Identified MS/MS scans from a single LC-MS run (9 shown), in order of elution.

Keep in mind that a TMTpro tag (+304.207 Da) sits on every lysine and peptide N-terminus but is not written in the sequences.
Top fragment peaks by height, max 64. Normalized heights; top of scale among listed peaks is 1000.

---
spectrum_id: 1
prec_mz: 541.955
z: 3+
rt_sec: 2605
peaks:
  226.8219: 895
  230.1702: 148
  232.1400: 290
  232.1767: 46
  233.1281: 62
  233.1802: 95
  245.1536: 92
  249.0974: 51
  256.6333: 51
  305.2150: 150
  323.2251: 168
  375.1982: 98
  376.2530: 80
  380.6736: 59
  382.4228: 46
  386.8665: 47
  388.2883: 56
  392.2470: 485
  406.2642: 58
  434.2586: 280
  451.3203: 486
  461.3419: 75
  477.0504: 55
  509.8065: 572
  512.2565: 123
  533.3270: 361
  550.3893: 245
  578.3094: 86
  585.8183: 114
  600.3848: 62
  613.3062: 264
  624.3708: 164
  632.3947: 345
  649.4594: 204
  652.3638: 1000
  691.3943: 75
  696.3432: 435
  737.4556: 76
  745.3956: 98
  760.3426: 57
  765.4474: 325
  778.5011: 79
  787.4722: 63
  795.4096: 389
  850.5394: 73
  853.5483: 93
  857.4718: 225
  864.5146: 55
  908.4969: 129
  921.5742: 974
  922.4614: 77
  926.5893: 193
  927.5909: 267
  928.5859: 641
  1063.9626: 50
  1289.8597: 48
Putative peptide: SPYIVM[+15.9949]THAER
Conf.: almost certain, 99%
Share of listed intensity explained: 33%
Measured neutral mass: 1622.843 Da
Peak identities:
256.6333,y4^2
305.2150,tag ion
375.1982,y3
380.6736,y6^2
392.2470,b1
512.2565,y4
613.3062,y5
624.3708,a3
652.3638,b3
696.3432,y6-CH4SO
737.4556,a4
760.3426,y6
765.4474,b4
795.4096,y7-CH4SO
864.5146,b5
908.4969,y8-CH4SO

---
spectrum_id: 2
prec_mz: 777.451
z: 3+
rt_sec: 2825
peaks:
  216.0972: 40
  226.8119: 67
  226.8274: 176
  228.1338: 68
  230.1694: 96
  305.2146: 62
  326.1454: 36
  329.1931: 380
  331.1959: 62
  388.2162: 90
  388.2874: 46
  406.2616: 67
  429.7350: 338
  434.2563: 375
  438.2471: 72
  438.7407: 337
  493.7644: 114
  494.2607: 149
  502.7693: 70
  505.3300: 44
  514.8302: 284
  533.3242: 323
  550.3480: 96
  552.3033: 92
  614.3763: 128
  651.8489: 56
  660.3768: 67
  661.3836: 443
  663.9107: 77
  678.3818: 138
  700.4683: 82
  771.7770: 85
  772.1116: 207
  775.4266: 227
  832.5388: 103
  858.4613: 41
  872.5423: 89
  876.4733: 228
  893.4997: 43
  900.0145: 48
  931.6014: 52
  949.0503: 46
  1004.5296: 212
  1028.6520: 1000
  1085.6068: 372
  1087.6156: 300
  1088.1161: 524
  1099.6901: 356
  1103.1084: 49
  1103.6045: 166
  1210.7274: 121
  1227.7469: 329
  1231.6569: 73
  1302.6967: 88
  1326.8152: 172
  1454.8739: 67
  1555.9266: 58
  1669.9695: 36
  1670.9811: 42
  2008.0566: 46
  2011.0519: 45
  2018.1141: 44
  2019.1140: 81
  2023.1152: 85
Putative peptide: EVQNTQVQAPVAKPGR
Conf.: almost certain, 99%
Share of listed intensity explained: 62%
Measured neutral mass: 2329.331 Da
Peak identities:
216.0972,internal NT
228.1338,internal VQ
305.2146,tag ion
329.1931,y3
406.2616,a1
434.2563,b1
505.3300,a2
514.8302,y7^2
533.3242,b2
550.3480,y8^2
614.3763,y9^2
661.3836,b3
663.9107,y10^2
700.4683,internal PVAK
771.7770,prec-NH3^3
772.1116,prec-NH3^3 M+1
775.4266,b4
832.5388,y5
858.4613,b5-H2O
876.4733,b5
931.6014,y6
949.0503,y15^2
1004.5296,b6
1028.6520,y7
1099.6901,y8
1103.6045,b7
1210.7274,y9-NH3
1227.7469,y9
1231.6569,b8
1302.6967,b9
1326.8152,y10
1454.8739,y11
1555.9266,y12
1669.9695,y13
1670.9811,y13 M+1

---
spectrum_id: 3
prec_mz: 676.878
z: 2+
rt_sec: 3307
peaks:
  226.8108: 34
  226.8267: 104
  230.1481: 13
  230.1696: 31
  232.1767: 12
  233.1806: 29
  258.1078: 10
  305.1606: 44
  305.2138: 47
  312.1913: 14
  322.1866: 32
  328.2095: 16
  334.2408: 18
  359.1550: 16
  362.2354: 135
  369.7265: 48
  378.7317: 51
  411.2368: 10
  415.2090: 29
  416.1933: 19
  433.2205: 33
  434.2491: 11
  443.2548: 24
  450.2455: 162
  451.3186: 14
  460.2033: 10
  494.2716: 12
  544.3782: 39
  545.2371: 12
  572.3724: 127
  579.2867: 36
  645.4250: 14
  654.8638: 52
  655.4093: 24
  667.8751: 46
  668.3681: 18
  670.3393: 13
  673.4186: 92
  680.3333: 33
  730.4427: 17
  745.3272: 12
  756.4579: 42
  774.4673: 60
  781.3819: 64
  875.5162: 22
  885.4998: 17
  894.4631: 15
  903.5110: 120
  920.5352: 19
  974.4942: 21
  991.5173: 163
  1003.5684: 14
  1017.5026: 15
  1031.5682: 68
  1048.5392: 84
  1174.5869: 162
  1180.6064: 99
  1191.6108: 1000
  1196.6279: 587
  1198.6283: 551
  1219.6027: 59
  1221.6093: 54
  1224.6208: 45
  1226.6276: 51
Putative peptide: GPLTTEQFR
Conf.: almost certain, 99%
Share of listed intensity explained: 32%
Measured neutral mass: 1351.741 Da
Peak identities:
305.1606,y2-NH3
305.2138,tag ion
312.1913,internal PLT
322.1866,y2
334.2408,a1
359.1550,internal TEQ
362.2354,b1
433.2205,y3-NH3
450.2455,y3
460.2033,internal TTEQ
544.3782,a3
572.3724,b3
579.2867,y4
645.4250,a4
655.4093,b4-H2O
667.8751,prec-H2O^2
668.3681,prec-NH3^2
670.3393,internal PLTTEQ
673.4186,b4
680.3333,y5
756.4579,b5-H2O
774.4673,b5
781.3819,y6
875.5162,a6
885.4998,b6-H2O
894.4631,y7
903.5110,b6
974.4942,y8-NH3
991.5173,y8
1003.5684,a7
1031.5682,b7

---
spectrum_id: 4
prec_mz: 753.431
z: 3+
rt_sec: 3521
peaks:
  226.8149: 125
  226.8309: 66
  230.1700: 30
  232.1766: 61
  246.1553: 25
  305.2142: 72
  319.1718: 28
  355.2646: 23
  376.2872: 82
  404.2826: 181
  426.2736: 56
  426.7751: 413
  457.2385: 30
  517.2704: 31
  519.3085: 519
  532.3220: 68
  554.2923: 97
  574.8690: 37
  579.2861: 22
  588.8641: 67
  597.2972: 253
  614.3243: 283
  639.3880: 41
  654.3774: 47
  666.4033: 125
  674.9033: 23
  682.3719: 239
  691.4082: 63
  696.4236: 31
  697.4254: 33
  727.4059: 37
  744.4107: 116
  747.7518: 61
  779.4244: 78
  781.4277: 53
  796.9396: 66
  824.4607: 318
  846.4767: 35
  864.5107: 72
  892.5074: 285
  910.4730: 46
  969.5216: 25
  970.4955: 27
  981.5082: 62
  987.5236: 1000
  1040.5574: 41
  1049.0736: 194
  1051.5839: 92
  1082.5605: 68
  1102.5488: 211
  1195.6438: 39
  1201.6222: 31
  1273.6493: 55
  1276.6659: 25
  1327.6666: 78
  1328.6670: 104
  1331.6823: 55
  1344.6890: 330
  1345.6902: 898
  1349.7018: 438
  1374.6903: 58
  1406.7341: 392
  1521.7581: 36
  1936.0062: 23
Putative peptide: KDPNLTAEDVIAHAR
Conf.: almost certain, 99%
Share of listed intensity explained: 20%
Measured neutral mass: 2257.271 Da
Peak identities:
246.1553,y2
305.2142,tag ion
426.7751,b2^2
532.3220,b4^2
588.8641,b5^2
639.3880,b6^2
666.4033,y6
674.9033,b7^2
747.7518,prec-NH3^3
781.4277,y7
796.9396,b9^2
846.4767,b10^2
910.4730,y8
981.5082,y9
1082.5605,y10
1195.6438,y11
1406.7341,y13
1521.7581,y14

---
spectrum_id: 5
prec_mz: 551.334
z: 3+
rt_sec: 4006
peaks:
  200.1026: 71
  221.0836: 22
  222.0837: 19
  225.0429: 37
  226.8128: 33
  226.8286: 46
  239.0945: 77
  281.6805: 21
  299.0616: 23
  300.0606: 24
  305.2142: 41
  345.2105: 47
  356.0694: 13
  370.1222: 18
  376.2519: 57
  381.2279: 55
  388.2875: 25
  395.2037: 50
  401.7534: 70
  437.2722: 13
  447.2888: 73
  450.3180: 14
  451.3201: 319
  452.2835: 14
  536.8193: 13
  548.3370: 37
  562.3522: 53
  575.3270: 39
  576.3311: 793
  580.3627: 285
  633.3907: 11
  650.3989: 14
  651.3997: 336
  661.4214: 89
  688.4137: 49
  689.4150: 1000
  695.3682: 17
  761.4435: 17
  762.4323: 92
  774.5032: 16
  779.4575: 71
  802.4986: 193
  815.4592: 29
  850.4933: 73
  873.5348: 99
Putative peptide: AAEIIAQAEK
Conf.: almost certain, 99%
Share of listed intensity explained: 84%
Measured neutral mass: 1650.980 Da
Peak identities:
200.1026,internal AQ
281.6805,y2-H2O^2
305.2142,tag ion
376.2519,b1
381.2279,y4-H2O^2
447.2888,b2
451.3201,y1
548.3370,a3
562.3522,y2-H2O
576.3311,b3
580.3627,y2
633.3907,y3-H2O
651.3997,y3
661.4214,a4
689.4150,b4
761.4435,y4-H2O
762.4323,y4-NH3
774.5032,a5
779.4575,y4
802.4986,b5
850.4933,y5
873.5348,b6

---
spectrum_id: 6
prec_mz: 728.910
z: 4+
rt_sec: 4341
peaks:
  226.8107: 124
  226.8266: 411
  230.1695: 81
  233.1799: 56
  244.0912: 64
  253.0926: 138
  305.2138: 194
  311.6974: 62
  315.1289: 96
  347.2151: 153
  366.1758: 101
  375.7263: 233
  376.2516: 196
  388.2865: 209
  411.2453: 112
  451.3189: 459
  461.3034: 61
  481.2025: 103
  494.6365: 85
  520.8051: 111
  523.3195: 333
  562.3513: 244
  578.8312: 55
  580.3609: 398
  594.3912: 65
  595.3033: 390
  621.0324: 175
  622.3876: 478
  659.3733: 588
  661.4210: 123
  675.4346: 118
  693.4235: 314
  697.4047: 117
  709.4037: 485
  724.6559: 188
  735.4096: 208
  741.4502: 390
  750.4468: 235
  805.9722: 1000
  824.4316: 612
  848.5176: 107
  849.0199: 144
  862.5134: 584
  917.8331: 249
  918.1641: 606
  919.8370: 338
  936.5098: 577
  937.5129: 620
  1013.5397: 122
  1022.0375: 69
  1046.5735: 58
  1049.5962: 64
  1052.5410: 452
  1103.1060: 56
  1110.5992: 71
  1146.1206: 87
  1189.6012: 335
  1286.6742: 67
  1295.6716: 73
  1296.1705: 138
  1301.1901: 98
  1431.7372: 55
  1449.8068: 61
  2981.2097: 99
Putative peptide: AFVAGADIKEIHDLDEEK
Conf.: almost certain, 99%
Share of listed intensity explained: 72%
Measured neutral mass: 2911.611 Da
Peak identities:
244.0912,internal GAD
253.0926,internal HD
305.2138,tag ion
315.1289,internal AGAD
366.1758,internal IHD
376.2516,b1
451.3189,y1
481.2025,internal HDLD
523.3195,b2
562.3513,y2-H2O
580.3609,y2
594.3912,a3
595.3033,y7^2
621.0324,b12^3
622.3876,b3
659.3733,b13^3
661.4210,internal DIK
675.4346,internal IKE
693.4235,b4
709.4037,y3
724.6559,prec-NH3^4
735.4096,b15^3
741.4502,b9^2
750.4468,b5
805.9722,b10^2
824.4316,y4
862.5134,b11^2
936.5098,b7
937.5129,y5
1046.5735,y12^2
1049.5962,b8
1052.5410,y6
1110.5992,y14^2
1146.1206,y15^2
1189.6012,y7
1431.7372,y9

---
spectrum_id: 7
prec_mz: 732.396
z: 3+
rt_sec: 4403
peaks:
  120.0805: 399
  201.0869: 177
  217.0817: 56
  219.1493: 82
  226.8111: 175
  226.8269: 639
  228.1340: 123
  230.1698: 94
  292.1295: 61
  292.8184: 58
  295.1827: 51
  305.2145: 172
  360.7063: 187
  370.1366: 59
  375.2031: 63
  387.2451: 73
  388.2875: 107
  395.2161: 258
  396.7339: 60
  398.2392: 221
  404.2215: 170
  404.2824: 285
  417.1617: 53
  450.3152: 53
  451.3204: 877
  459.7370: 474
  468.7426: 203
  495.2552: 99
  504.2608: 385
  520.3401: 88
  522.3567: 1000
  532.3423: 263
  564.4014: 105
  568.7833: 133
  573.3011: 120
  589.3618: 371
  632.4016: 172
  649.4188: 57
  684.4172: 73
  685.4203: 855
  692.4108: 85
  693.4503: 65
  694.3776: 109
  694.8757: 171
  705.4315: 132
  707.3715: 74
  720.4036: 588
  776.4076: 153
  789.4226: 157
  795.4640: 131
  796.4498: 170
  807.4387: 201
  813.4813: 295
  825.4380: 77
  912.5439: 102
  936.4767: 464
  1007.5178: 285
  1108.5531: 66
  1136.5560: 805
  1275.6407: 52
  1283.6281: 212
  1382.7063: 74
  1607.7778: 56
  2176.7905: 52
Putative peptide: VQGMSEAEFVQYAK
Conf.: almost certain, 99%
Share of listed intensity explained: 63%
Measured neutral mass: 2194.166 Da
Peak identities:
120.0805,imm F
201.0869,internal EA
217.0817,internal SE
228.1340,internal VQ
292.1295,internal QY
305.2145,tag ion
375.2031,internal FVQ
404.2824,b1
417.1617,internal SEAE
451.3204,y1
522.3567,y2
532.3423,b2
589.3618,b3
685.4203,y3
692.4108,a4
694.8757,y9^2
720.4036,b4
789.4226,b5-H2O
795.4640,y4-H2O
796.4498,y4-NH3
807.4387,b5
813.4813,y4
912.5439,y5
936.4767,b6
1007.5178,b7
1136.5560,b8
1283.6281,b9
1382.7063,b10

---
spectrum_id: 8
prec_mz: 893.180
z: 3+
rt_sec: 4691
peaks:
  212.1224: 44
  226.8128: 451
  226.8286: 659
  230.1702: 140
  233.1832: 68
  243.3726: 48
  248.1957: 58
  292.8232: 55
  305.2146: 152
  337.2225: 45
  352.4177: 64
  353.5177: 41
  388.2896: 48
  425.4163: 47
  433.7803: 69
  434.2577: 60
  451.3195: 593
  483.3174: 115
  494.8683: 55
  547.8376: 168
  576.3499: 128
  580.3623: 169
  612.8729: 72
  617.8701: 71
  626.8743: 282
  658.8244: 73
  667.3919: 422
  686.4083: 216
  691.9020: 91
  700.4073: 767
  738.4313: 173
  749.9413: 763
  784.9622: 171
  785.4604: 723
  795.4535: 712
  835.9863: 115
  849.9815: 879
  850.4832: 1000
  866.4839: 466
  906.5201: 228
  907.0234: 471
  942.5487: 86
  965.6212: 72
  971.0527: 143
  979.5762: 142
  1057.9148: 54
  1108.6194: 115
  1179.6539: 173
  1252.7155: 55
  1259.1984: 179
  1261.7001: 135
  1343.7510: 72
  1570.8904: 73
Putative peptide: EKVEGTFVAELAGASEK
Conf.: almost certain, 99%
Share of listed intensity explained: 74%
Measured neutral mass: 2676.518 Da
Peak identities:
305.2146,tag ion
433.7803,b2^2
434.2577,b1
451.3195,y1
483.3174,b3^2
547.8376,b4^2
576.3499,b5^2
580.3623,y2
617.8701,b6-H2O^2
626.8743,b6^2
667.3919,y3
700.4073,b7^2
738.4313,y4
749.9413,b8^2
785.4604,b9^2
795.4535,y5
849.9815,b10^2
850.4832,b10^2 M+1
866.4839,y6
906.5201,b11^2
907.0234,b11^2 M+1
965.6212,b3
979.5762,y7
1108.6194,y8
1179.6539,y9
1261.7001,y10-NH3

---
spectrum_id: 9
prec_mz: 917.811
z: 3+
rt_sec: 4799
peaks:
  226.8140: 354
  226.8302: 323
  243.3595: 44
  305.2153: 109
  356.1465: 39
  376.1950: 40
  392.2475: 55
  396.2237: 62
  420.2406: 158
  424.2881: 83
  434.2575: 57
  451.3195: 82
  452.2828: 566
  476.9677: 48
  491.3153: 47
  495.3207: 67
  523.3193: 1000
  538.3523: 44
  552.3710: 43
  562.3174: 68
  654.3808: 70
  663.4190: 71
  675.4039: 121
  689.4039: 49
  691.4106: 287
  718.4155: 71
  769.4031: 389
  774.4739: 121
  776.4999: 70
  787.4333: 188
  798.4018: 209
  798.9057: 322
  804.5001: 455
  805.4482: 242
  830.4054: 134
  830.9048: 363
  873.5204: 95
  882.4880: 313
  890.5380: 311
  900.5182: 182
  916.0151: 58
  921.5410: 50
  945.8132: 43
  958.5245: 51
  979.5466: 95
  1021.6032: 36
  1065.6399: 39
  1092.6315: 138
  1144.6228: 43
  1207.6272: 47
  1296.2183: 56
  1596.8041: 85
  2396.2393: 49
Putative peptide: SVYDLPIPPEEGQTATLM[+15.9949]ISNR
Conf.: highly likely, 90%
Share of listed intensity explained: 24%
Measured neutral mass: 2750.411 Da
Peak identities:
305.2153,tag ion
376.1950,y3
392.2475,b1
491.3153,b2
654.3808,b3
769.4031,b4
798.4018,y15-CH4SO^2
798.9057,y15-CH4SO^2 M+1
830.4054,y15^2
882.4880,b5
979.5466,b6
1092.6315,b7
1207.6272,y11

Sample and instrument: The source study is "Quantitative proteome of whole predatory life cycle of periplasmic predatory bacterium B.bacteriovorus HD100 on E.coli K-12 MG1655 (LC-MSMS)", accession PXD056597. The sample was sourced from Bdellovibrio bacteriovorus HD100. Enzyme used for proteolysis: trypsin. Data were collected on Orbitrap Fusion Lumos.